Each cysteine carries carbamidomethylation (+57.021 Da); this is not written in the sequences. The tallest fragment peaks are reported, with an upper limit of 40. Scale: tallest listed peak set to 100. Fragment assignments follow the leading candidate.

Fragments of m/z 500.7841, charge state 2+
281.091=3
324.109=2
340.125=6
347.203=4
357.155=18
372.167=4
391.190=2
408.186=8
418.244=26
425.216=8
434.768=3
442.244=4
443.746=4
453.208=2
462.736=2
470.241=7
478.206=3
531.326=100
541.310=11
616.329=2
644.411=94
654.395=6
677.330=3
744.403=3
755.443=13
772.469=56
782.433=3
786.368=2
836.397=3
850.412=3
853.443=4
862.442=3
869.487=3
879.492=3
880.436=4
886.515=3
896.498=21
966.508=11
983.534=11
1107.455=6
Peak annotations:
m/z 347.203: y3
m/z 418.244: y4
m/z 531.326: y5
m/z 644.411: y6
m/z 772.469: y7
m/z 886.515: y8
m/z 357.155: b3
m/z 470.241: b4
m/z 755.443: y7-NH3
m/z 869.487: y8-NH3
m/z 340.125: b3-NH3
m/z 453.208: b4-NH3
m/z 442.244: a4
Best candidate: NNQILATAR
Assignment confidence: 0.99
Modified residues: none; Elemental formula: C41H73N15O14; Bond coverage: 6 of 8; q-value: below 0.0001; Neutral mass: 999.554 Da; Residues whose order the peaks leave open: T7-R9

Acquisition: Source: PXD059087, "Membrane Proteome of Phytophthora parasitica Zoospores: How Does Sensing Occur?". The specimen is from Phytophthora nicotianae. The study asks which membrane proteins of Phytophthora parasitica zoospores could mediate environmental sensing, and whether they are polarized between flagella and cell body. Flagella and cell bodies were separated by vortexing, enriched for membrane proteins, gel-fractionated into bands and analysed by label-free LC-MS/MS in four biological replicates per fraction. Sample conditions: material: zoospore flagella membrane fraction; time: zoospore stage; medium: V8 liquid medium, then 2% water agar for 7 days, zoospores released in water; extract: membrane-enriched (Mem-PER), SDS-PAGE gel band in-gel tryptic digest. The proteins were cleaved with trypsin. Measurements were performed with timsTOF Pro as the instrument.